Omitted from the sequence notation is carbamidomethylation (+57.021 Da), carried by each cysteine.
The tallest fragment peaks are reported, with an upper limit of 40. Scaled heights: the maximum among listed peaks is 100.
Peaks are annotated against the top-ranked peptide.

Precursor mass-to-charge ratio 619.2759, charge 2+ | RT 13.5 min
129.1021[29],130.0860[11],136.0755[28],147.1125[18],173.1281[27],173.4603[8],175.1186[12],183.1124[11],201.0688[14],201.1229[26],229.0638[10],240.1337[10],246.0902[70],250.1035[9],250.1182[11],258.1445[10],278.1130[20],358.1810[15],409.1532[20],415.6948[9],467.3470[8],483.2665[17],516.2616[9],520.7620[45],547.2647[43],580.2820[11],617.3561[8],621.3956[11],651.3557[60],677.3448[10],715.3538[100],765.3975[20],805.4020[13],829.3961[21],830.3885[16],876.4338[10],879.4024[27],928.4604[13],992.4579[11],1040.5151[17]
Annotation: [(136.0755, "Imm-Y"), (175.1186, "y1"), (229.0638, "b2-NH3"), (246.0902, "b2"), (358.1810, "y6^2+"), (409.1532, "b3"), (483.2665, "y4-CH4SO"), (547.2647, "y4"), (651.3557, "y6-CH4SO"), (715.3538, "y6"), (765.3975, "y7-CH4SO"), (829.3961, "y7"), (928.4604, "y8-CH4SO"), (992.4579, "y8")]
Assignment: MNYNPAPQM[Oxidation]R - 0.99
PTMs: oxidation on M9 | Chemical formula: C51H80N16O16S2 | Intensity explained: 52% | Bond coverage: 5 of 9 | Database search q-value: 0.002 | Order taken from the database: M1-N2, P5-A6, P7-M9

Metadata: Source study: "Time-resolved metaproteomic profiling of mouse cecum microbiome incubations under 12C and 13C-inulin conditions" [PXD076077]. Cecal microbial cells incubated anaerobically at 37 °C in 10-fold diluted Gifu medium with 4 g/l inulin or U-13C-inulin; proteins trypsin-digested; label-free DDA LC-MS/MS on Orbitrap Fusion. The proteins were cleaved with trypsin. Tandem mass spectra were obtained on Orbitrap Fusion by means of HCD fragmentation.